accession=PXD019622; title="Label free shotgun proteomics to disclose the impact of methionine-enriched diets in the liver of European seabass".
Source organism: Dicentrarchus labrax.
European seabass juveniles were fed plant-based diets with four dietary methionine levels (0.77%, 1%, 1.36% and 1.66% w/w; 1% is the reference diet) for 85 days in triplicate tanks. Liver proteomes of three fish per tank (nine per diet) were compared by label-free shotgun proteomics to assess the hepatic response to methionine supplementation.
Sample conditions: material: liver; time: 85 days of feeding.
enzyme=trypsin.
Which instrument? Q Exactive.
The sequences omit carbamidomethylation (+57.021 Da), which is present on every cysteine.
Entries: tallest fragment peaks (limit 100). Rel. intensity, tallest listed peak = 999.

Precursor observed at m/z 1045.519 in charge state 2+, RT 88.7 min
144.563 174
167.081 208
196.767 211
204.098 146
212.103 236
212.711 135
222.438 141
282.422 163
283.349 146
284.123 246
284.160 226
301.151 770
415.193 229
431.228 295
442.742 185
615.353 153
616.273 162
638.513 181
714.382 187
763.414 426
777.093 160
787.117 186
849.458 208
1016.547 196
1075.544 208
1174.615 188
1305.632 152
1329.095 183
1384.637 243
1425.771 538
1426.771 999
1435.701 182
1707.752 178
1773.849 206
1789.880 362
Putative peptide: RPPSPISNPEVMEQLNPNA
Match confidence: 90%
Other candidates: nothing close
Modified residues: none; Elemental formula: C89H144N26O30S; Theoretical neutral mass: 2089.0262 Da; Matched intensity: 27%; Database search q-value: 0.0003
Peak identities: y3 at 301.151; b16 at 1789.880; y3-17 at 284.123; y4 at 415.193; b8 at 849.458; b10 at 1075.544; b11 at 1174.615; y2 at 204.098